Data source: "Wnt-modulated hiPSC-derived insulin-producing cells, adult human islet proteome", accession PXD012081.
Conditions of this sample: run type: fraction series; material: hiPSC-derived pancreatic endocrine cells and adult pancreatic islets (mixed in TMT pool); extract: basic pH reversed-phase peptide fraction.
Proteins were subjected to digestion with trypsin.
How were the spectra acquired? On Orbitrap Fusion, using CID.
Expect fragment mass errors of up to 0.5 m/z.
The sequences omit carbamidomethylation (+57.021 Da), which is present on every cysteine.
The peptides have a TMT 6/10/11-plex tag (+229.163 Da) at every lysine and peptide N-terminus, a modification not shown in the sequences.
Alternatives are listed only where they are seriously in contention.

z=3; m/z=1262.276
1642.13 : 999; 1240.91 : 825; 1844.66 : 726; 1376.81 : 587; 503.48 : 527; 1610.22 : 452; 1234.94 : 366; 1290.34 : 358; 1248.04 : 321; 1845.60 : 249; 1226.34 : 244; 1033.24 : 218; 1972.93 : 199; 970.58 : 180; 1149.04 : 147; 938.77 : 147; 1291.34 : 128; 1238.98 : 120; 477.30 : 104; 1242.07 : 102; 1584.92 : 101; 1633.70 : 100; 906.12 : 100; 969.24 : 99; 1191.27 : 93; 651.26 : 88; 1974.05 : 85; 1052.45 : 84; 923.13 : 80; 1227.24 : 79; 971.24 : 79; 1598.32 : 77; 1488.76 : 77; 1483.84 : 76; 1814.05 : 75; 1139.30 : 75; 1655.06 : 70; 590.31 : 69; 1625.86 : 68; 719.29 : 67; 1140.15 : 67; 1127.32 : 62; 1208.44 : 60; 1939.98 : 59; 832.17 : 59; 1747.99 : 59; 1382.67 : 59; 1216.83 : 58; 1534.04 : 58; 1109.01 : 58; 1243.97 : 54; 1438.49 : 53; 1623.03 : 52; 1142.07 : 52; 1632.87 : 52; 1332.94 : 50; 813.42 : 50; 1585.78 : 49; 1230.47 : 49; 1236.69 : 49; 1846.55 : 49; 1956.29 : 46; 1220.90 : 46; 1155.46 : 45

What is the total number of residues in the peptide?
The peptide is 30 residues long.

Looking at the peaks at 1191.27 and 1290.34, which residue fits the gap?
The spacing of 99.07 matches valine (V), whose residue mass is 99.07.

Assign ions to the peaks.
[(477.30, "y2 +TK"), (590.31, "y3 +I"), (719.29, "y4 +E"), (1052.45, "y7 +GYL"), (1139.30, "y8 +S"), (1382.67, "y10 +EN"), (1844.66, "y14"), (1149.04, "y17^2 +HWE"), (1248.04, "y19^2 +PT"), (1332.94, "y21^2 +AV"), (1376.81, "y22^2 +S"), (1642.13, "y27^2"), (1033.24, "b8"), (1191.27, "b10 +SA"), (1290.34, "b11 +V"), (813.42, "b14^2 +PTH"), (906.12, "b15^2 +W"), (970.58, "b16^2 +E"), (1598.32, "b27^2"), (1238.98, "y19-H2O^2"), (1584.92, "y12 or y26-NH3^2"), (1140.15, "y8 13C"), (1291.34, "b11 13C"), (1845.60, "y14 13C")]

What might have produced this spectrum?
- TGDPNM[Oxidation]GDSAVPTHWEPYTTENSGYLEITK: very strong

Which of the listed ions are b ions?
b8, b10, b11, b14, b15, b16 and b27.